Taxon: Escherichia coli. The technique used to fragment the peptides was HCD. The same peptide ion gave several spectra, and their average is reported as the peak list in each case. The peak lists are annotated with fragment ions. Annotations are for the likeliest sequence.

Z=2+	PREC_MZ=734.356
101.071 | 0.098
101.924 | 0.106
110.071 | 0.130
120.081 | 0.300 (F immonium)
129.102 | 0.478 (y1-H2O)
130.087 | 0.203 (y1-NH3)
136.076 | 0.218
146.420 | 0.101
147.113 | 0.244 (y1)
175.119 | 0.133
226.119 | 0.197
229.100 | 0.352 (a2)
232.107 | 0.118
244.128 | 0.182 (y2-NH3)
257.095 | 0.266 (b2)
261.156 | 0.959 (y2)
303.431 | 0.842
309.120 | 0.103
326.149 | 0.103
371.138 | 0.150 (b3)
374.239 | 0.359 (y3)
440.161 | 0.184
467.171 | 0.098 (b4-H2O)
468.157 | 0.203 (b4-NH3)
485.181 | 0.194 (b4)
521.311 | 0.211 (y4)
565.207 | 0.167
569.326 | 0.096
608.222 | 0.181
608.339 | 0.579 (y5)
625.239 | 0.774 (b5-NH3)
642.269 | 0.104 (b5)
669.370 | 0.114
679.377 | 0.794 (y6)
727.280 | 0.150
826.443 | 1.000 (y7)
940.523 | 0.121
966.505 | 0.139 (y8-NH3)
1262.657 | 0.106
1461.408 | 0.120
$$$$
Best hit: C(+39.99)LNNR(+0.98)FASFINK, probability 0.99
Modified residues: cyclised carbamidomethylation on C1 and citrullination on R5
Theoretical neutral mass: 1466.6976 Da
Share of listed intensity explained: 69%
Cleavages seen: 10 of 11
Residues whose order the peaks leave open: C1-L2